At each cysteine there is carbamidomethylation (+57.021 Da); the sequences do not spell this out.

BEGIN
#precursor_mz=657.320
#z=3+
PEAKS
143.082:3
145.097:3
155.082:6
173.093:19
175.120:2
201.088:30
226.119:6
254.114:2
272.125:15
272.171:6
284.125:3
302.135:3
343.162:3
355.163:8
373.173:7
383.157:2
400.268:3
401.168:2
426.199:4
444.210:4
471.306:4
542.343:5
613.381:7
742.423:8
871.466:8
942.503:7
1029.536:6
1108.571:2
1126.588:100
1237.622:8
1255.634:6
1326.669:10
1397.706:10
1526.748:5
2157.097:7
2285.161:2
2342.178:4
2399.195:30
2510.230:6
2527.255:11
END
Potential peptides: {"AEATAEAAEPSAEEAAAKPR": "99%"}
Mods: none
Formula: C81H132N24O33
Intensity explained: 79%
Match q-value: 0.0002
Species: Streptomyces rimosus
Precursor neutral mass: 1968.938 Da
Order taken from the database: A1-E2
What each peak is: internal AA (143.082); a2+ (173.093); y1+ (175.120); b2+ (201.088); b3-H2O+ (254.114); b3+ (272.125); y2+ (272.171); internal EAT-H2O (284.125); internal EAT (302.135); internal AEAA (343.162); b4-H2O+ (355.163); b4+ (373.173); y3+ (400.268); internal EAAE (401.168); b5-H2O+ (426.199); b5+ (444.210); y4+ (471.306); y5+ (542.343); y6+ (613.381); y7+ (742.423); y8+ (871.466); y9+ (942.503); y10+ (1029.536); y11-H2O+ (1108.571); y11+ (1126.588); y12-H2O+ (1237.622); y12+ (1255.634); y13+ (1326.669); y14+ (1397.706); y15+ (1526.748)

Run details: The sample material stems from Streptomyces rimosus subsp. rimosus. The sample: material: cells. Peptides were generated by digestion with trypsin. Instrument used: Q Exactive HF. Where isotope peaks gave a fragment's charge, it was converted to its singly charged m/z.